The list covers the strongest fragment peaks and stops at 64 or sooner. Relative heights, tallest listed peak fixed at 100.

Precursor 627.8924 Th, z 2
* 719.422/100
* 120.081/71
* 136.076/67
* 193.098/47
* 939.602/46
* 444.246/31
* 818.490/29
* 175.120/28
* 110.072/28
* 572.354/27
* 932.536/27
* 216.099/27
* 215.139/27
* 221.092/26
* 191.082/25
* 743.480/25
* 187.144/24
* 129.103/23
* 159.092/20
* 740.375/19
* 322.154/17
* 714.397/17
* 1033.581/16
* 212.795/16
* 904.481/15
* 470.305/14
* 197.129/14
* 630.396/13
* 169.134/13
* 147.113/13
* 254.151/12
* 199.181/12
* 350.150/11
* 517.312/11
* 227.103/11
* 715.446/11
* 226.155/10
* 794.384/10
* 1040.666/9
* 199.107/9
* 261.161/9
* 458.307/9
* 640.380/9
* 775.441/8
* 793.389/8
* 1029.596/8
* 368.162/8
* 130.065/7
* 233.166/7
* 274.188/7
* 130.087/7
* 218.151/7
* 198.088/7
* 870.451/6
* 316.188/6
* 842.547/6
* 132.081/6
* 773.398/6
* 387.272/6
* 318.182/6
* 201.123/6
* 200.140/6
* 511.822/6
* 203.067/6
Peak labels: y1 = 175.12, a2 = 187.14, b2-H2O = 197.13, b2 = 215.14, b3 = 316.19, y8^2+ = 470.31, y9-H2O^2+ = 511.82, y4 = 517.31, y5 = 630.40, y6 = 743.48, y7 = 842.55, y8 = 939.60
ID: TLTPVLLLQTR - 0.99
Modified residues: none | Calculated mass: 1253.7707 Da | Error: -0.4 ppm | Share of listed intensity explained: 19% | Cleavages seen: 7 of 10 | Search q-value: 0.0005 | Protein: Perilipin (plin3, F1QGJ3) | Protein positions: 367-377 | Taxon: Danio rerio | Order taken from the database: T1-L2, L8-T10

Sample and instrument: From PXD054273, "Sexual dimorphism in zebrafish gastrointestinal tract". The sample was taken from Danio rerio. Recorded for this sample: material: gastrointestinal tract. Digestion was done with trypsin. Note that the data were acquired on Q Exactive HF with HCD fragmentation.